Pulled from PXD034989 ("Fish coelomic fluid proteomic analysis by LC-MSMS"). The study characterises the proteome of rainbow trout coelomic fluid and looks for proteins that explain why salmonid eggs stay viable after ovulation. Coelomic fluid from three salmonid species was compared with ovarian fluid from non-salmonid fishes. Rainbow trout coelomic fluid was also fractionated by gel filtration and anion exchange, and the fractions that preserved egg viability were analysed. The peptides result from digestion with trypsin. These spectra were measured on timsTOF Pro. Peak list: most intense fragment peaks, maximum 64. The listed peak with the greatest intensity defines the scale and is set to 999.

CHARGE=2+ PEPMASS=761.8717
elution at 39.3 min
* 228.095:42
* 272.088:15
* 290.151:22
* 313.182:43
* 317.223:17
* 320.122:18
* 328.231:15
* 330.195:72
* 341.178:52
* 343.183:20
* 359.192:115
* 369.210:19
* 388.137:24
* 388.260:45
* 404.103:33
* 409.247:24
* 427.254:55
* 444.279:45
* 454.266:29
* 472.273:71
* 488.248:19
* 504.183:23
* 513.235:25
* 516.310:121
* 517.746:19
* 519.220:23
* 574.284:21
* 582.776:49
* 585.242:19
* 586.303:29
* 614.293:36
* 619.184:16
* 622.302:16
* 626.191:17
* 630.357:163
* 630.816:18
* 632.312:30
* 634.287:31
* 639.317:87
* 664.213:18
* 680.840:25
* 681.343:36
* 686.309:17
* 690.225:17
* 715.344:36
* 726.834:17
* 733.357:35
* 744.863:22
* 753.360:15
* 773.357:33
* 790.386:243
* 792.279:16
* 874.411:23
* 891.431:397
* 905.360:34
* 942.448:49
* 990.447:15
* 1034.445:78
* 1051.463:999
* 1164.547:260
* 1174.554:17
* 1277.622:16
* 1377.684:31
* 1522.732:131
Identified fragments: 317.223 is y3; 388.260 is y4; 516.310 is y6; 630.357 is y7; 790.386 is y8; 891.431 is y9; 1051.463 is y10; 1164.547 is y11; 582.776 is y11²⁺; 1277.622 is y12; 639.317 is y12²⁺; 359.192 is b4; 472.273 is b5; 632.312 is b6; 733.357 is b7; 773.357 is y8-NH3; 874.411 is y9-NH3; 1034.445 is y10-NH3; 630.816 is y12-NH3²⁺; 680.840 is y13-H2O²⁺; 681.343 is y13-NH3²⁺; 228.095 is b3-H2O; 341.178 is b4-H2O; 454.266 is b5-H2O; 614.293 is b6-H2O; 715.344 is b7-H2O; 444.279 is a5; 753.360 is prec-NH3²⁺; 1522.732 is prec
Best candidate: GSTLLC[Carbamidomethyl]TC[Carbamidomethyl]NGAAGIK [99%]
Theoretical neutral mass: 1521.7279 Da
Share of listed intensity explained: 79%
Bond coverage: 9 of 14
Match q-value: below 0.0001
Order taken from the database: G1-T3, G10-A11, G13-K15